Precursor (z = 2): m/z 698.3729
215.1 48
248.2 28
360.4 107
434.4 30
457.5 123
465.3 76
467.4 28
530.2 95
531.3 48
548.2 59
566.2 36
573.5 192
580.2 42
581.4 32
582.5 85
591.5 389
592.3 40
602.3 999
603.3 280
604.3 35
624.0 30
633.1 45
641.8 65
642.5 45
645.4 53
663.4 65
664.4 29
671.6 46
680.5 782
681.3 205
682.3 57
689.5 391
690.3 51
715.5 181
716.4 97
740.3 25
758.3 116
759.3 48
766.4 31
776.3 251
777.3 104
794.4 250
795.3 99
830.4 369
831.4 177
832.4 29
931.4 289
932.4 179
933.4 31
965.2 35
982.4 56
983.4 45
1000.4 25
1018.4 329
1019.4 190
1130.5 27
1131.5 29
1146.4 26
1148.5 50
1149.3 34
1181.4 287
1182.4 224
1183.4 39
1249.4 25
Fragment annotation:
m/z 215.1: b2
m/z 248.2: y2
m/z 465.3: b4
m/z 548.2: b5-H2O
m/z 566.2: b5
m/z 582.5: y11-H2O++
m/z 591.5: y11++
m/z 602.3: y6
m/z 603.3: y6 iso1
m/z 641.8: y12++
m/z 663.4: b6-H2O
m/z 664.4: b6-H2O iso1
m/z 681.3: b6
m/z 682.3: b6 iso1
m/z 689.5: p-H2O++
m/z 715.5: y7
m/z 716.4: y7 iso1
m/z 766.4: a7
m/z 776.3: b7-H2O
m/z 777.3: b7-H2O iso1
m/z 794.4: b7
m/z 795.3: b7 iso1
m/z 830.4: y8
m/z 831.4: y8 iso1
m/z 931.4: y9
m/z 932.4: y9 iso1
m/z 1000.4: y10-H2O
m/z 1018.4: y10
m/z 1019.4: y10 iso1
m/z 1130.5: b11-H2O
m/z 1148.5: b11
Matches:
1. ITYSTDIPASVTK (confidence 99%)
PTMs: none
Monoisotopic mass: 1394.7293 Da
Explained intensity: 66%
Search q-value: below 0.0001
Species: Bemisia tabaci

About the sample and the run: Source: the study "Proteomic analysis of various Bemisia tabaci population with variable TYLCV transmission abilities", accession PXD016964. The biological material was derived from Bemisia tabaci. Whole-body proteomes of nine laboratory-reared whitefly populations from two cryptic species (MEAM1 and MED) differing in their ability to transmit Tomato yellow leaf curl virus were compared. The aim was to find insect and bacterial symbiont proteins associated with efficient virus transmission, with three biological and three technical replicates per population. Sample details: material: whole adult insects; medium: cotton seedlings. Protease: trypsin. Tandem mass spectra were obtained on LTQ Orbitrap Velos. Fragment m/z values are accurate only to about 0.5.